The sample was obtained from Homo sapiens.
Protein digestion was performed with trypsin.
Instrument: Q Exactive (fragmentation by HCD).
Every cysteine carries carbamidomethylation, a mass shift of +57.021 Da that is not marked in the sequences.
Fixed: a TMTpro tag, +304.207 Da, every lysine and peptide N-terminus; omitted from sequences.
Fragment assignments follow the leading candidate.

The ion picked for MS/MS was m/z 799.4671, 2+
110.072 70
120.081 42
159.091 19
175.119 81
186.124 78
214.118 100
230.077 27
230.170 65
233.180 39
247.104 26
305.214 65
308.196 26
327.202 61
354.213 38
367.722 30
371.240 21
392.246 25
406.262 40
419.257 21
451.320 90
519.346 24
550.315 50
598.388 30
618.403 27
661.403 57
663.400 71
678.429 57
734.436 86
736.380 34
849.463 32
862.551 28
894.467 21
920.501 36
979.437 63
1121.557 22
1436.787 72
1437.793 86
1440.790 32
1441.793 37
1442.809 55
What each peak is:
175.119,y1
305.214,tag ion
661.403,y6-17
678.429,y6
354.213,y3-17
920.501,b6
736.380,b4
849.463,b5
862.551,y8
308.196,int(PPL)
419.257,b1
371.240,y3
Proposed peptide: NSTELAPPLPVR - almost certain
Mods: only the fixed ones; Error: +2.3 ppm; Bonds covered: 6 of 11; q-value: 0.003; Organism: Homo sapiens